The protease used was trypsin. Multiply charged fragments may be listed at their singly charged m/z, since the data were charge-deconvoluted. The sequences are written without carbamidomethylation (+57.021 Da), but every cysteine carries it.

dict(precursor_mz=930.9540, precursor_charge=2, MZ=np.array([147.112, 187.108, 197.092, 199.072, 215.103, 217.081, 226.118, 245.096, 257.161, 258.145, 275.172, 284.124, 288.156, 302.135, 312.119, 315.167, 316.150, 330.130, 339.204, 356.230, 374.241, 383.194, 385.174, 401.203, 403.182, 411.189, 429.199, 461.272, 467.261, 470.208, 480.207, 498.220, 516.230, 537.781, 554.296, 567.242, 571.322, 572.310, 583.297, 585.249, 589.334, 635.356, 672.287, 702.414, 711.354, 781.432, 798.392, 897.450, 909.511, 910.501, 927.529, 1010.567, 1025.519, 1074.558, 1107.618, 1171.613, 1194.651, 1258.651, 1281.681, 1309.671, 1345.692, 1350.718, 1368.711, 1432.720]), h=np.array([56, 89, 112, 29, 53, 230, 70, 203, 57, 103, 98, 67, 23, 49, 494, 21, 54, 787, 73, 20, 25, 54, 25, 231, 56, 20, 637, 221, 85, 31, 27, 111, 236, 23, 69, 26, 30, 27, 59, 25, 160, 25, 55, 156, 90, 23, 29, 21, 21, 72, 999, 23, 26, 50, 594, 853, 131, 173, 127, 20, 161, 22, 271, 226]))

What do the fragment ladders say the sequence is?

For the precursor at m/z 930.9540 in charge state 2+, the neutral mass is 1859.893 Da.

Series: y; read from: C-terminus; start: water plus a proton (19.018):
y1 147.112: +128.094 = K
y2 275.172: +128.060 = Q
y3 374.241: +99.069 = V
y4 461.272: +87.031 = S
y5 589.334: +128.062 = Q
y6 702.414: +113.080 = L/I
y8 927.529: +225.115 = perhaps P + Q (order unknown)
y9 1074.558: +147.029 = M(+15.99)
y10 1171.613: +97.055 = P
y11 1258.651: +87.038 = S
y12 1345.692: +87.041 = S
y13 1432.720: +87.028 = S
From the end of the y ladder to the whole peptide (MH+): 428.18 = a gap (residues unknown)

The b series is read from the N-terminus and starts from a proton (1.007):
b2 215.103: +214.096 = perhaps D + V (order unknown)
b3 330.130: +115.027 = D
b4 429.199: +99.069 = V
b5 516.230: +87.031 = S

Sequence with mass gaps: [214.096 Da]DVSSSPM[Oxidation][225.115 Da]LQSVQK. L = Leu or Ile.

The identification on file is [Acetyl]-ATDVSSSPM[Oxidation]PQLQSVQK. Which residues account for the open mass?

214.096: [Acetyl]-AT, 214.095 by calculation
225.115: PQ, 225.111 by calculation
Peptide mass: 1859.893 Da (calculated).

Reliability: confident
Marked peaks:
m/z 147.112: y1+
m/z 187.108: a2+
m/z 197.092: b2-H2O+
m/z 199.072: internal-TD-H2O
m/z 215.103: b2+
m/z 217.081: internal-TD
m/z 226.118: internal-PQ
m/z 245.096: internal-PM[Oxidation]
m/z 257.161: y2-H2O+
m/z 258.145: y2-NH3+
m/z 275.172: y2+
m/z 302.135: a3+
m/z 312.119: b3-H2O+
m/z 315.167: internal-QSV
m/z 316.150: internal-TDV
m/z 330.130: b3+
m/z 339.204: internal-PQL
m/z 356.230: y3-H2O+
m/z 374.241: y3+
m/z 401.203: a4+
m/z 403.182: internal-TDVS
m/z 411.189: b4-H2O+
m/z 429.199: b4+
m/z 461.272: y4+
m/z 467.261: internal-PQLQ
m/z 470.208: internal-PM[Oxidation]PQ
m/z 498.220: b5-H2O+
m/z 516.230: b5+
m/z 537.781: y9++
m/z 554.296: internal-PQLQS
m/z 571.322: y5-H2O+
m/z 572.310: y5-NH3+
m/z 585.249: b6-H2O+
m/z 589.334: y5+
m/z 672.287: b7-H2O+
m/z 702.414: y6+
m/z 711.354: internal-PM[Oxidation]PQLQ
m/z 909.511: y8-H2O+
m/z 910.501: y8-NH3+
m/z 927.529: y8+
m/z 1010.567: y9-CH4SO+
m/z 1074.558: y9+
m/z 1107.618: y10-CH4SO+
m/z 1171.613: y10+
m/z 1194.651: y11-CH4SO+
m/z 1258.651: y11+
m/z 1281.681: y12-CH4SO+
m/z 1345.692: y12+
m/z 1368.711: y13-CH4SO+
m/z 1432.720: y13+